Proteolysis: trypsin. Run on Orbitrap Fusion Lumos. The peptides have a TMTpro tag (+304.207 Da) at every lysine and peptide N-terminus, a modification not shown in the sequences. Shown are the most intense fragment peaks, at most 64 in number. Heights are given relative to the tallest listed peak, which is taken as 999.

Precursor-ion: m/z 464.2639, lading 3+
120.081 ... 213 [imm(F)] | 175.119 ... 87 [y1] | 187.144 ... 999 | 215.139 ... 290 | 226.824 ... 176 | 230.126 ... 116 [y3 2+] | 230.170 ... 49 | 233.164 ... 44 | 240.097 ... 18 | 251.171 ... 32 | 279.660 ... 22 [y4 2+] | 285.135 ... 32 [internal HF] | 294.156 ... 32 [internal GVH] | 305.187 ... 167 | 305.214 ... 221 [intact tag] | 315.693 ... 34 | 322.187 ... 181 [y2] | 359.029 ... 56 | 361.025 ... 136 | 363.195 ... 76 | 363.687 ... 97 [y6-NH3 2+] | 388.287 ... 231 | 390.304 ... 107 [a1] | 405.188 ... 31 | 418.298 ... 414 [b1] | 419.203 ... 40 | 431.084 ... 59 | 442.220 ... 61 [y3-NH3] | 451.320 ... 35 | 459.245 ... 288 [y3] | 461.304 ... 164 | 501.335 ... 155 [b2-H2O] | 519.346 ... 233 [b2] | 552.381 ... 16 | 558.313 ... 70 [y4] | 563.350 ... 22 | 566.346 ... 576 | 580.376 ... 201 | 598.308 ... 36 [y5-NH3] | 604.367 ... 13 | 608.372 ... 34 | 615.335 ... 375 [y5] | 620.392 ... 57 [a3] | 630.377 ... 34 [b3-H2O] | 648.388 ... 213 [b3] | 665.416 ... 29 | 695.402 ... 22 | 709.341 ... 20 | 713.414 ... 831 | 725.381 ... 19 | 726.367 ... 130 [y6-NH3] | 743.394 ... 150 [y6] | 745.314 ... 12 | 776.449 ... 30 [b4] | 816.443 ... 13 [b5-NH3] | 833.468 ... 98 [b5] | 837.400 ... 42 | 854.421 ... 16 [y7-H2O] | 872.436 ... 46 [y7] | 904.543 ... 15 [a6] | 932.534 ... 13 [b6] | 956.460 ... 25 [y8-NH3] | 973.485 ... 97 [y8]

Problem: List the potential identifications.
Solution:
1. ITEQGVHFR | secure, 99%

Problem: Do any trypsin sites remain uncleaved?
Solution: None present.

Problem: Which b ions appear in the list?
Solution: b1, b2, b3, b4, b5 and b6.